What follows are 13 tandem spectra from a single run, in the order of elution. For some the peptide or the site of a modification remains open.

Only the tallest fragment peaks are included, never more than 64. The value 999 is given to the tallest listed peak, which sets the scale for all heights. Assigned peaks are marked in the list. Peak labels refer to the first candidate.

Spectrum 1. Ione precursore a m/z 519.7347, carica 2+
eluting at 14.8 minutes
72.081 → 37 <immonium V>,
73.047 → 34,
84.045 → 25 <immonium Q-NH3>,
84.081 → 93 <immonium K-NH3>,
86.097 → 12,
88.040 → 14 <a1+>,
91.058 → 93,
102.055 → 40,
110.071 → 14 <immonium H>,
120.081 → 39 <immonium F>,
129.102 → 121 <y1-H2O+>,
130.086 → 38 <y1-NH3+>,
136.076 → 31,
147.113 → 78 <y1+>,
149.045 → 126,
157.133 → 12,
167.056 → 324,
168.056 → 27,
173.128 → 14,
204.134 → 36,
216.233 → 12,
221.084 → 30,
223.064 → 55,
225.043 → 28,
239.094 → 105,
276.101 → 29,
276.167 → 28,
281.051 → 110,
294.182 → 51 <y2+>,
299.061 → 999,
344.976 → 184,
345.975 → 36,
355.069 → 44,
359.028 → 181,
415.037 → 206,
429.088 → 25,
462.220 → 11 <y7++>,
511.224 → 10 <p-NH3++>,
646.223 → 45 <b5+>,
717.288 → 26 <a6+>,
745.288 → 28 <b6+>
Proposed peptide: DNEQHVFK, carrying a sodium ion in place of a proton (+21.982 Da) at an undetermined site
P(correct): 0.40

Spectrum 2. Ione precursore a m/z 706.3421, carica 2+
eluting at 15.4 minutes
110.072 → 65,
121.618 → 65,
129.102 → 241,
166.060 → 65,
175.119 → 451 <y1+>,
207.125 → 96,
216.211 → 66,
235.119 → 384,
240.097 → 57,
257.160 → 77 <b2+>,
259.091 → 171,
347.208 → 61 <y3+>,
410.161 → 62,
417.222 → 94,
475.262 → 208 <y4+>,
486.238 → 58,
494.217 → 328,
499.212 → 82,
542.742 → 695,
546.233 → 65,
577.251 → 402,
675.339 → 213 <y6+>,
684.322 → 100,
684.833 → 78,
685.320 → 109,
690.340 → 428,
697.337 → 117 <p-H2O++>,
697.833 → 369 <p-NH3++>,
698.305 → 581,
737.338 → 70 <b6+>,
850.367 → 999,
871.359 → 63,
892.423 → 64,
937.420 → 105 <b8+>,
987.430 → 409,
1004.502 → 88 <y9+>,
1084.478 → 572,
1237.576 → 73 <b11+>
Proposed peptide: KQELSEAEQATR with a sodium ion in place of a proton (+21.982 Da) (unlocalised)
P(correct): 0.90

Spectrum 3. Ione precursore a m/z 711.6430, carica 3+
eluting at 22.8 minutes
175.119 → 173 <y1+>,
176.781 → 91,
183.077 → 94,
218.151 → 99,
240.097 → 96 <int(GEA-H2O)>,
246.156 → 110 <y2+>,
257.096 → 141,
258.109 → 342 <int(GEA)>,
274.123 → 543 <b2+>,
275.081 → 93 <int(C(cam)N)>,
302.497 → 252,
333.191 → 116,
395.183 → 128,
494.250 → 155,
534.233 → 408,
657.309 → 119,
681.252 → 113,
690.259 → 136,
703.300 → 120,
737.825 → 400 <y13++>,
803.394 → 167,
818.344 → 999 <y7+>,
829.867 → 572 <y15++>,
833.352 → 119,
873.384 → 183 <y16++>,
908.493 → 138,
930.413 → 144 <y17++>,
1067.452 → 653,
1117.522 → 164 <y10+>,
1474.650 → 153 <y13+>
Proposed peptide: LC(cam)NSPSPQ(deam)MNGKPC(cam)EGEAR
P(correct): 0.60
Other candidates: LC(cam)NSPSPQMN(deam)GKPC(cam)EGEAR (0.25)
Too few site-determining ions to place the modification firmly.

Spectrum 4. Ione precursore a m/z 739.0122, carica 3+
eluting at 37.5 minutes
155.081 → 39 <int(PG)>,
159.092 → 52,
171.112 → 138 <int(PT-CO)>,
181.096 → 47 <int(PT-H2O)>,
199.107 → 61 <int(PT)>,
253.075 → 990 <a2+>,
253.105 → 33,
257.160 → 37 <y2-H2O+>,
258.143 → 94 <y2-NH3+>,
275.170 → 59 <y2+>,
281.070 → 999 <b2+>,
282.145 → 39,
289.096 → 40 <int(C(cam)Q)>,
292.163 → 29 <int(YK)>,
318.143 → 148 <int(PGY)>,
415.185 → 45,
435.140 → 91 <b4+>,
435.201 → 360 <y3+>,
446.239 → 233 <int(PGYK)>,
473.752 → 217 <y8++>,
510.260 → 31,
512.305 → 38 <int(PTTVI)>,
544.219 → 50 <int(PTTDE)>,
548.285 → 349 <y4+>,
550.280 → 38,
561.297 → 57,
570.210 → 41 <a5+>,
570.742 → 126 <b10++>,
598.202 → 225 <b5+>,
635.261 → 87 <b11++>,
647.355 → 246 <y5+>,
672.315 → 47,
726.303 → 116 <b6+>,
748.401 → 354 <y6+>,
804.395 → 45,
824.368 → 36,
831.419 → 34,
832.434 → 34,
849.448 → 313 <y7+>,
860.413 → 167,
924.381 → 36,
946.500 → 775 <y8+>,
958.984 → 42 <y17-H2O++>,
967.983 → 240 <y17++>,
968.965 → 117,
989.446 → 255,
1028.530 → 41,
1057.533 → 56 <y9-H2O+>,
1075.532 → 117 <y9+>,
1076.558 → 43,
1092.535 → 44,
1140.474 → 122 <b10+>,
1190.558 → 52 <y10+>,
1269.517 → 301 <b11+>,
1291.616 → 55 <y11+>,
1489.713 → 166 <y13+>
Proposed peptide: C(pyrocam)HPGYKPTTDEPTTVIC(cam)QK
P(correct): 0.75

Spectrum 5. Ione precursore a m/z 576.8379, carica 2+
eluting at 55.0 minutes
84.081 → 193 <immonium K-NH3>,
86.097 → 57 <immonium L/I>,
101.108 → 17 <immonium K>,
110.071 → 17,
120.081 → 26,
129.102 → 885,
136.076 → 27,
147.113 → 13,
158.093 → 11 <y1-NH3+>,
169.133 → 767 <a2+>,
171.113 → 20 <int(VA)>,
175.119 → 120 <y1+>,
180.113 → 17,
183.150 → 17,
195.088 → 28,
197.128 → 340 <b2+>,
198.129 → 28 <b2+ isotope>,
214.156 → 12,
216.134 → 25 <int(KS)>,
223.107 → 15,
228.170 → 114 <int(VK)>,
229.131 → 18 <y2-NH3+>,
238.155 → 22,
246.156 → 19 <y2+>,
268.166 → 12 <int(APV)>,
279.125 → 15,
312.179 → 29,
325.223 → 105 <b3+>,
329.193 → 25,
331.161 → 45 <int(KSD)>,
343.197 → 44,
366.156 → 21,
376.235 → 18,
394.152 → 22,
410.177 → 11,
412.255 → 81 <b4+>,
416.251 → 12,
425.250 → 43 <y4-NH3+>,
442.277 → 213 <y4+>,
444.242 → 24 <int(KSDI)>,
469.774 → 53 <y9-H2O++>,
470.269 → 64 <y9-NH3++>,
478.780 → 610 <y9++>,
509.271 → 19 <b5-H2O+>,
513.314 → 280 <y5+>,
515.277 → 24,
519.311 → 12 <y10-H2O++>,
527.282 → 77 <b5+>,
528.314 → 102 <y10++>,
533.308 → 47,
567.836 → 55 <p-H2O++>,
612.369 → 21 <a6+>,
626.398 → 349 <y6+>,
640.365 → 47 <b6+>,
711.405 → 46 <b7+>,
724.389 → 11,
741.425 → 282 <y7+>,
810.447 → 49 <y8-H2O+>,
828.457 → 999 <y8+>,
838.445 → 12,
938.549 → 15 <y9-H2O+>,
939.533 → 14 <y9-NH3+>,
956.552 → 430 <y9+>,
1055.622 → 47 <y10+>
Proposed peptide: PVKSDIAPVAR
P(correct): 0.99
Formula: C51H89N15O15

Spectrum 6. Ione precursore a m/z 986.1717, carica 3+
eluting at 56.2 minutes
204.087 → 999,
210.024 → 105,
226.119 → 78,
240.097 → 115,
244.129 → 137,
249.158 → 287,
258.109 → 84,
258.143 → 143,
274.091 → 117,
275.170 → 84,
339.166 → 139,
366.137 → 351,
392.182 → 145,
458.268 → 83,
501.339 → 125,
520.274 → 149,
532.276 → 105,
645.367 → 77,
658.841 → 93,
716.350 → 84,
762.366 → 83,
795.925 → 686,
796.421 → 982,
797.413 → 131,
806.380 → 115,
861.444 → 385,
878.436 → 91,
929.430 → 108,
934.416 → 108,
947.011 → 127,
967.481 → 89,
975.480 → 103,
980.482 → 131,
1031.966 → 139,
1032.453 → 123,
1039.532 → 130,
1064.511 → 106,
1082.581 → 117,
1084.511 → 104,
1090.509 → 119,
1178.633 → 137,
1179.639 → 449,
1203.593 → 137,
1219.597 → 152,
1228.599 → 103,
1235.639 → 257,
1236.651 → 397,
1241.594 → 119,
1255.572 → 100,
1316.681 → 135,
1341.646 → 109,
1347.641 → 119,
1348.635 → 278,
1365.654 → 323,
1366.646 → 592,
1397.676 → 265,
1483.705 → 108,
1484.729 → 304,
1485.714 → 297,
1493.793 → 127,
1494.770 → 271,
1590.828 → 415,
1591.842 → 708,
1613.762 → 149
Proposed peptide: no confident match

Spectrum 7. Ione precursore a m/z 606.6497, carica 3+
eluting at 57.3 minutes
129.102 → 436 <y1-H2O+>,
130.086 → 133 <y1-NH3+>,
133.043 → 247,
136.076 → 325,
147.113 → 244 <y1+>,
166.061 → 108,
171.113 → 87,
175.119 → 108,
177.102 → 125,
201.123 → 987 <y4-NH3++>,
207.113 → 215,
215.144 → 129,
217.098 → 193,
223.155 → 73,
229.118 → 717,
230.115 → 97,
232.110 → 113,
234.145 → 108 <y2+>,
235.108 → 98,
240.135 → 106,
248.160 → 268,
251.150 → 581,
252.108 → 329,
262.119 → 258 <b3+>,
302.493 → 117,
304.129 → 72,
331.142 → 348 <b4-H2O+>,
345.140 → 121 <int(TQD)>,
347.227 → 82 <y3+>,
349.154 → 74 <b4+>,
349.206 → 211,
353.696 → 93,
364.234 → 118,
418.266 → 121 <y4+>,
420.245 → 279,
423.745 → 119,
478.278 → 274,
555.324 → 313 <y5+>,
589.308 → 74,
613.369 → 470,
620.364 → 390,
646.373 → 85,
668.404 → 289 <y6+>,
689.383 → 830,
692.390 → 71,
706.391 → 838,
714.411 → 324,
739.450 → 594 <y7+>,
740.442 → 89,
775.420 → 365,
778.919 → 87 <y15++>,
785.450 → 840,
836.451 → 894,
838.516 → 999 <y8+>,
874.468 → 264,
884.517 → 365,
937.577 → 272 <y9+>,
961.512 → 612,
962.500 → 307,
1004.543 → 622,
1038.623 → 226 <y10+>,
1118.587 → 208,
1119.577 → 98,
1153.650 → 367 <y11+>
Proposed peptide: GGFSSTQDTVVALHALSK
P(correct): 0.99
Formula: C79H128N22O27

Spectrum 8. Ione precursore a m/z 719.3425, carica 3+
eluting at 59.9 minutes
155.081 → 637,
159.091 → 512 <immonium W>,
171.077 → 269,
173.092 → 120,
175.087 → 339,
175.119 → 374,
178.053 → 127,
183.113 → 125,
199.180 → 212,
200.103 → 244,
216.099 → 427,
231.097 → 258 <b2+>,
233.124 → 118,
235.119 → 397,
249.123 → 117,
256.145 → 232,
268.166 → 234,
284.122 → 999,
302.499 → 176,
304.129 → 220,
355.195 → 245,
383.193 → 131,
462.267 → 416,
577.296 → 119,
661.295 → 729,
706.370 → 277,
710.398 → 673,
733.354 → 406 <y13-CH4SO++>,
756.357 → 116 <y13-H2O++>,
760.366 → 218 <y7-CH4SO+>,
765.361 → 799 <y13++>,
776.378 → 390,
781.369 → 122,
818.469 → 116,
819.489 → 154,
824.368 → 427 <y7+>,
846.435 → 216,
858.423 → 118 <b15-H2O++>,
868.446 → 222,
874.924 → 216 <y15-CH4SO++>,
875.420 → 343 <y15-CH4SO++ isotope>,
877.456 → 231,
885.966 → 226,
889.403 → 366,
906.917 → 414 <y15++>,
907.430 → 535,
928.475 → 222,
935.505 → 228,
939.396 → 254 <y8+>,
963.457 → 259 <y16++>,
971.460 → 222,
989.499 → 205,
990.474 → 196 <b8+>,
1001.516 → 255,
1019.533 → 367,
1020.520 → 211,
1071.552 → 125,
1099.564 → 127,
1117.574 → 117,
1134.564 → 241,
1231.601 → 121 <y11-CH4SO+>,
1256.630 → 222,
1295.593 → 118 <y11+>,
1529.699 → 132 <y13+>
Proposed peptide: TELPWPHEKVDGALC(cam)M(ox)EK
P(correct): 0.75

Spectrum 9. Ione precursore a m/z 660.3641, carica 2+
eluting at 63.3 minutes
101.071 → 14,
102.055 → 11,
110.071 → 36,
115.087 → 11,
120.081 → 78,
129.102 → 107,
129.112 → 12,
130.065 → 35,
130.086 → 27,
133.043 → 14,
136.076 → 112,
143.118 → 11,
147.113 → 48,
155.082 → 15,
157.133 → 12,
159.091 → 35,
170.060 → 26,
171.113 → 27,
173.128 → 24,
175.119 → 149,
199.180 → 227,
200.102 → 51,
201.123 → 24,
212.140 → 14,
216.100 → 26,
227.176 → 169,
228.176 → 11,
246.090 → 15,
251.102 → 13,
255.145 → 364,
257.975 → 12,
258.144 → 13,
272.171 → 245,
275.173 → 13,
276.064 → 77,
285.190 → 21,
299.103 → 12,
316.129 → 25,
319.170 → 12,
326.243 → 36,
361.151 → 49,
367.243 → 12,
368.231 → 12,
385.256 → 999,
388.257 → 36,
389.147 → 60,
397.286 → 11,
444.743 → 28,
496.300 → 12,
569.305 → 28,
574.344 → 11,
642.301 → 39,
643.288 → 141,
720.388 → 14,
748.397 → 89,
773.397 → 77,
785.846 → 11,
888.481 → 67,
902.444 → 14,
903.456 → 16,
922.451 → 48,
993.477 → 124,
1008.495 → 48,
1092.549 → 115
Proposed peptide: unidentified

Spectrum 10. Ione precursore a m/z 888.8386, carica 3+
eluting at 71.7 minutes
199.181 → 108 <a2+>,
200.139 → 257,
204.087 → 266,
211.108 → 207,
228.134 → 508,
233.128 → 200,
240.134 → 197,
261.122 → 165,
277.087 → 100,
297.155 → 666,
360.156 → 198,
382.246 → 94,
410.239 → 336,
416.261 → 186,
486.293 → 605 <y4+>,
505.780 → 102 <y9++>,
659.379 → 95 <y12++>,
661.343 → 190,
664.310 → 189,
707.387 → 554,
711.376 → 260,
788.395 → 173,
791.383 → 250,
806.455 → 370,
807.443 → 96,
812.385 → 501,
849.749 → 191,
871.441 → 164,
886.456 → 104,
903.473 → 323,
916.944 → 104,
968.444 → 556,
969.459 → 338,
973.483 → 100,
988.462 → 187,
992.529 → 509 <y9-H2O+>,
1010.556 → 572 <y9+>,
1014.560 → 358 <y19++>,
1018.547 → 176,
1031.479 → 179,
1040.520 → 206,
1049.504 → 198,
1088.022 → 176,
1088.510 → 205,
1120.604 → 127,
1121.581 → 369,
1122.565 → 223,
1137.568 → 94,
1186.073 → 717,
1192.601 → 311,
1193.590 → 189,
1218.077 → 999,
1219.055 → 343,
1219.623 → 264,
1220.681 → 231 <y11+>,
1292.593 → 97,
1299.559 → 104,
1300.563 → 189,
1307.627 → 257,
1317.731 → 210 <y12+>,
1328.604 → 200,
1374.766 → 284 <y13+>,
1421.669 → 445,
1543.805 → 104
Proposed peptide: LLPAQLPAEKEVGPPLPQEAVPLQ(deam)K selected as M+1
P(correct): 0.80

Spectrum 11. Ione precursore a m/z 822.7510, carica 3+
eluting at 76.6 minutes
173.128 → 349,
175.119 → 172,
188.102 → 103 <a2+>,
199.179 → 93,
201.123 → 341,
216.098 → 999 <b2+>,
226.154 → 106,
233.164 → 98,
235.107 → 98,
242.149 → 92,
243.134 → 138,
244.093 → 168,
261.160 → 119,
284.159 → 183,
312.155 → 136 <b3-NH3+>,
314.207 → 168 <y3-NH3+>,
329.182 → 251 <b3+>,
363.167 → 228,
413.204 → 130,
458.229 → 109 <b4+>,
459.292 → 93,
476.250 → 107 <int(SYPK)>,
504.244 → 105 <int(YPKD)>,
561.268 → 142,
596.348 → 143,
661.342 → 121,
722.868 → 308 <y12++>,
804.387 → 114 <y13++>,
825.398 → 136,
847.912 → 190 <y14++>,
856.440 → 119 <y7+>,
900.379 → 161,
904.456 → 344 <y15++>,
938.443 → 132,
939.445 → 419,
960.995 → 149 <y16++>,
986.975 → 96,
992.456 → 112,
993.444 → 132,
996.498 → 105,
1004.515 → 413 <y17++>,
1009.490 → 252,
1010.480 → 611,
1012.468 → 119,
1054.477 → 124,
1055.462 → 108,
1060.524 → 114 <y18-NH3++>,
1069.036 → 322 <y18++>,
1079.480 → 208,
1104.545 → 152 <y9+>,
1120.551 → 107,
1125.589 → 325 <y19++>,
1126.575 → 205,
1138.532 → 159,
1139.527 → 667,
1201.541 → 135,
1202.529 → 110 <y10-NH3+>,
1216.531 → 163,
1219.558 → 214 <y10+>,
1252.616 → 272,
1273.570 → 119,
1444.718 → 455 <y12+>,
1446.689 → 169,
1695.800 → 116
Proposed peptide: TNLESILSYPKDFTC(cam)VHQ(deam)ALK selected as M+1
P(correct): 0.90
Formula: C110H173N27O35S

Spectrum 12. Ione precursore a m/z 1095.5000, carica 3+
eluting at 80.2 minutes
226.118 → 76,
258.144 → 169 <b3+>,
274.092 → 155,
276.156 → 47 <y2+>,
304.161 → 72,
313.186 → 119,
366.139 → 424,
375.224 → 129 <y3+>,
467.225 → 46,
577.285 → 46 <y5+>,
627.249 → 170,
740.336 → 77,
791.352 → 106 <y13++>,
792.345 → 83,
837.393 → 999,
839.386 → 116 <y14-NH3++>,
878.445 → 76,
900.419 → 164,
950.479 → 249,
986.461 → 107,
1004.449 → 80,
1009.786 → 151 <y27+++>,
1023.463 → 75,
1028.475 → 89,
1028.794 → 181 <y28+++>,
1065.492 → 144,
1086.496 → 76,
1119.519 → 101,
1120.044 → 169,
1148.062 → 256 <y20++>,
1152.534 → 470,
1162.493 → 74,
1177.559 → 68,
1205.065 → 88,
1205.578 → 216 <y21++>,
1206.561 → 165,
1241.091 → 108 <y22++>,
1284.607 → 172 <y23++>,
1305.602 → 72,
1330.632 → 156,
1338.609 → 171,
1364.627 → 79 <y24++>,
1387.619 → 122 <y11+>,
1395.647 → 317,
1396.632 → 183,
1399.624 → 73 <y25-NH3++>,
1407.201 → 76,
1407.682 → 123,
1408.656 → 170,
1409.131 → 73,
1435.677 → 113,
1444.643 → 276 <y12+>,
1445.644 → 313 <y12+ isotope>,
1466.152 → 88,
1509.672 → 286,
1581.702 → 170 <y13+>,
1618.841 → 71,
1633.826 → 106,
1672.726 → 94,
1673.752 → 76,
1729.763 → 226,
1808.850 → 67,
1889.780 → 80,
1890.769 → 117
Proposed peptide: SLGPN(deam)SC(cam)SAN(deam)GPGLYLIHGPNLYC(cam)YSDVEK
P(correct): 0.70
Other candidates: SLGPNSC(cam)SAN(deam)GPGLYLIHGPNLYC(cam)YSDVEK selected as M+1 (0.10)
A deamidated peptide is hard to tell from a heavier isotope of the unmodified one.

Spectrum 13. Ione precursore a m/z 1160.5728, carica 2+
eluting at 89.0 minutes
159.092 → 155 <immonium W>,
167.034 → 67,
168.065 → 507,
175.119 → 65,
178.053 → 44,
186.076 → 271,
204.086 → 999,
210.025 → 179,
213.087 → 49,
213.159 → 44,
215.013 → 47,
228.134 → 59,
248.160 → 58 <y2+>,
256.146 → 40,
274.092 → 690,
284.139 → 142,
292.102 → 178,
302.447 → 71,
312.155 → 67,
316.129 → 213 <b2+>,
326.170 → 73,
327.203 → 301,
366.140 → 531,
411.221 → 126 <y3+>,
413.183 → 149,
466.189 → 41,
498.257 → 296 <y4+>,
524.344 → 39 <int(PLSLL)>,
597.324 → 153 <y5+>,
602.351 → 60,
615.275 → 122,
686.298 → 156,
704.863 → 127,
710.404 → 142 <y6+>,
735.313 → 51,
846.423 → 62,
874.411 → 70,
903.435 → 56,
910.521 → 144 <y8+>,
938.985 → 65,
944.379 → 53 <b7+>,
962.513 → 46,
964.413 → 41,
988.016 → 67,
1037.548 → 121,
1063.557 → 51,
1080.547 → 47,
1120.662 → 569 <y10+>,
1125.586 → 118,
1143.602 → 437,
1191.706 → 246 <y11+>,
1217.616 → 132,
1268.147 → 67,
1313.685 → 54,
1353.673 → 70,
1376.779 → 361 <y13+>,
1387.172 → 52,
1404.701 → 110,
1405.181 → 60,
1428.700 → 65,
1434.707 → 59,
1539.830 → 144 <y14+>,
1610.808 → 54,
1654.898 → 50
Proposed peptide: WEYSTNYGQAPLSLLVSYTK
P(correct): 0.99
Formula: C108H158N24O33

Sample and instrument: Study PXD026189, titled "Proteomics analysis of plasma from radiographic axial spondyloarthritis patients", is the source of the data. The biological source of the sample is Homo sapiens. Conditions of this sample: material: depleted plasma; time: baseline; treatment: none (pre-treatment); clinical group: axial spondyloarthritis, non-responder. Protease used: trypsin. What were the spectra measured on? Q Exactive HF.